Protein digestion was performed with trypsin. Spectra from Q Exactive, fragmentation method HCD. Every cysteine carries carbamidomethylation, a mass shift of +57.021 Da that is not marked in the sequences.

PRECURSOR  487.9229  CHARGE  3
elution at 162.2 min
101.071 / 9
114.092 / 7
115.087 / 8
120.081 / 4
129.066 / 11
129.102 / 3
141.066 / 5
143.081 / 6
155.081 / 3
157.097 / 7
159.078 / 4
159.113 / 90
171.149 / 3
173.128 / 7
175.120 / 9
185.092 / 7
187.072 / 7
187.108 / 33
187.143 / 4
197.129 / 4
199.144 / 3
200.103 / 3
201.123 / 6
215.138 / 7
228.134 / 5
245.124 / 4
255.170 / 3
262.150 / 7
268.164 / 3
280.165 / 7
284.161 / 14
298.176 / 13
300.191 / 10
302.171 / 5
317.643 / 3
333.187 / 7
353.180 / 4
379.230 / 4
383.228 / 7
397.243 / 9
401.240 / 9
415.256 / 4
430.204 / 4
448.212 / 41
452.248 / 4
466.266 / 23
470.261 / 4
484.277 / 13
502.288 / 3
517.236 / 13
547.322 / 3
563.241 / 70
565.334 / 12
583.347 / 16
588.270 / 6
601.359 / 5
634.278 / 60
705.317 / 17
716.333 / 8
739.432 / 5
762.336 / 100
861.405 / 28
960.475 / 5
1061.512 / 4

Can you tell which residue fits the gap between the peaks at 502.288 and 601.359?
The interval measures 99.071 and matches valine (V), residue mass 99.068.

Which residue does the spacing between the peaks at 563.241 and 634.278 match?
Subtraction gives 71.037, which matches the residue mass of alanine (A) (71.037).

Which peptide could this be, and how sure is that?
SVITTVVGAADS(+27.99)ASR (90%)

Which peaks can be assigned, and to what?
101.07 → internal GA-CO
115.09 → internal AA-CO
129.07 → internal GA
129.10 → internal VG-CO
141.07 → internal AS-H2O
143.08 → internal AA
157.10 → internal VG
159.08 → internal AS
159.11 → a2+
171.15 → internal VV-CO
173.13 → internal TV-CO
175.12 → y1+
187.07 → internal AD
187.11 → b2+
187.14 → internal IT-CO
197.13 → internal IT-H2O
199.14 → internal VV
200.10 → internal GAA
201.12 → internal TV
215.14 → internal IT
228.13 → internal VGA
245.12 → y2-NH3+
262.15 → y2+
284.16 → internal TTV-H2O
300.19 → b3+
302.17 → internal TTV
317.64 → y6++
333.19 → y3+
383.23 → b4-H2O+
401.24 → b4+
415.26 → internal VITT
430.20 → y4-H2O+
448.21 → y4+
484.28 → b5-H2O+
502.29 → b5+
563.24 → y5+
583.35 → b6-H2O+
601.36 → b6+
634.28 → y6+
705.32 → y7+
739.43 → b8-H2O+
762.34 → y8+
861.41 → y9+
960.48 → y10+
1061.51 → y11+

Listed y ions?
y1, y2, y3, y4, y5, y6, y7, y8, y9, y10 and y11.

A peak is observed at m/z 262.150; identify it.
m/z 262.150 represents y2+, namely the last 2 residues (SR), charge 1+.